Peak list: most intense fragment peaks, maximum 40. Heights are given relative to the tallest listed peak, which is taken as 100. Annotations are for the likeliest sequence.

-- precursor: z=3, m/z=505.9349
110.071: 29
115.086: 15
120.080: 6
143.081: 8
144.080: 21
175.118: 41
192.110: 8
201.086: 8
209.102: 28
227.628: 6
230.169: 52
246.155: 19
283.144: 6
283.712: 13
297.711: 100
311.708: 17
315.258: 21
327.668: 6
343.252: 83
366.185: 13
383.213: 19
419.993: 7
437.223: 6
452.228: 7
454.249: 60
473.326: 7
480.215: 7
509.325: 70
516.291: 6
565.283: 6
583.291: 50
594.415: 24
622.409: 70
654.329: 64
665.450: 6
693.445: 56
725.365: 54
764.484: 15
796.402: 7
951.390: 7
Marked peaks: 175.118 [y1 +R] | 246.155 [y2 +A] | 383.213 [y3 +H] | 192.110 [y3^2] | 454.249 [y4 +A] | 227.628 [y4^2] | 583.291 [y5 +E] | 654.329 [y6 +A] | 327.668 [y6^2] | 725.365 [y7 +A] | 796.402 [y8 +A] | 343.252 [b1 +[+229.1629]-L] | 366.185 [y3-NH3] | 437.223 [y4-NH3] | 565.283 [y5-H2O] | 283.144 [y5-H2O^2] | 509.325 [b3-H3PO4] | 622.409 [b4-H3PO4] | 693.445 [b5-H3PO4] | 764.484 [b6-H3PO4] | 315.258 [a1] | 115.086 [internal-AA-CO] | 143.081 [internal-AA] | 201.086 [internal-AE] | 209.102 [internal-AH] | 110.071 [imm H] | 230.169 [whole tag]
What it could be:
1. [+229.1629]-LPS[+79.9663]LAAAEAHAR - very strong
Modified residues: a TMT 6/10/11-plex tag on the N-terminus and phosphorylation on S3
Chemical formula: C60[13C]4H108N18[15N]O21P
Mass error: +1.3 ppm
Share of listed intensity explained: 78%
Protein match: Arrestin-like N-terminal domain-containing protein (CHLRE_11g467635v5, A0A2K3D7I4)
Residues: 196-207
Protein's organism: Chlamydomonas reinhardtii
Order taken from the database: P2-L4

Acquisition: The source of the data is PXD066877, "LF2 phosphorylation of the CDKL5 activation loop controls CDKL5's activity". This sample is of Chlamydomonas reinhardtii origin. Flagella proteins separated by SDS-PAGE, in-gel trypsin digestion, TMT 6-plex labelling, high-pH reversed-phase fractionation (8 fractions) or Fe-NTA phosphopeptide enrichment; nanoLC C18 on Q Exactive Plus or Orbitrap Fusion. Conditions of this sample: method: TMT 6-plex, Q Exactive Plus. The digest was prepared with trypsin. Spectra were acquired by HCD fragmentation.